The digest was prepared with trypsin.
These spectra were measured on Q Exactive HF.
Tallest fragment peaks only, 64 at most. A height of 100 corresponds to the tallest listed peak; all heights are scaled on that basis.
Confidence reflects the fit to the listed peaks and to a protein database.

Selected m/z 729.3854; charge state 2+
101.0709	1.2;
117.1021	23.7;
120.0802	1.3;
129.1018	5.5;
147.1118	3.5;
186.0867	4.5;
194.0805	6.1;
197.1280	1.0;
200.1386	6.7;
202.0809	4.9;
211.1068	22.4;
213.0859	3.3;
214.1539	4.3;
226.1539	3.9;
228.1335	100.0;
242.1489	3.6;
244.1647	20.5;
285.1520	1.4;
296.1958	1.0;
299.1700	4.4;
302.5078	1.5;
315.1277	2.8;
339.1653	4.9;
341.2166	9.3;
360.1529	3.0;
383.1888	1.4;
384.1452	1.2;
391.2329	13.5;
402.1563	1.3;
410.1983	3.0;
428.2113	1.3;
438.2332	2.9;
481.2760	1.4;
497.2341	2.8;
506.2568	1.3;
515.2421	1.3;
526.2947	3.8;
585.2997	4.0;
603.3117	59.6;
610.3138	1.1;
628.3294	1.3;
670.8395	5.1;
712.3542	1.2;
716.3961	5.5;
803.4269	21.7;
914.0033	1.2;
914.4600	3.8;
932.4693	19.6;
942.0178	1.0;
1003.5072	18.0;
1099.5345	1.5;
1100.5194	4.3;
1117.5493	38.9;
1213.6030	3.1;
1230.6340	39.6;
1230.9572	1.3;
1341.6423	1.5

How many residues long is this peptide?
13 residues in total.

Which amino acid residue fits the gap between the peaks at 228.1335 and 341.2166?
The residue mass of leucine or isoleucine (L/I) is 113.0841, which matches the gap of 113.0831.

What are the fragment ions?
m/z 147.1118: y1 +K
m/z 244.1647: y2 +P
m/z 391.2329: y3 +F
m/z 506.2568: y4 +D
m/z 603.3117: y5 +P
m/z 716.3961: y6 +L
m/z 803.4269: y7 +S
m/z 932.4693: y8 +E
m/z 1003.5072: y9 +A
m/z 1117.5493: y10 +N
m/z 1230.6340: y11 +I
m/z 228.1335: b2 +VQ
m/z 341.2166: b3 +I
m/z 526.2947: b5 +NA
m/z 129.1018: y1-H2O
m/z 226.1539: y2-H2O
m/z 585.2997: y5-H2O
m/z 914.4600: y8-H2O
m/z 1099.5345: y10-H2O
m/z 1100.5194: y10-NH3
m/z 1213.6030: y11-NH3
m/z 670.8395: y12-H2O^2
m/z 211.1068: b2-NH3
m/z 438.2332: b4-NH3
m/z 200.1386: a2
m/z 186.0867: internal NA
m/z 213.0859: internal PD
m/z 214.1539: internal QI-CO
m/z 242.1489: internal QI
m/z 299.1700: internal INA
m/z 315.1277: internal NAE
m/z 360.1529: internal PDF
m/z 428.2113: internal INAE
m/z 101.0709: Imm-Q
m/z 120.0802: Imm-F

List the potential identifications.
VQINAESLPDFPK, probability 99%

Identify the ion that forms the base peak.
m/z 228.1335: b2, the first 2 residues (VQ), charge 1+.

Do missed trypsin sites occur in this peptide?
No site was missed.

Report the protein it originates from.
Uncharacterized protein (A0A7M7Q3P4), residues 1127 to 1139.

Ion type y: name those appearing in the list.
y1, y2, y3, y4, y5, y6, y7, y8, y9, y10 and y11.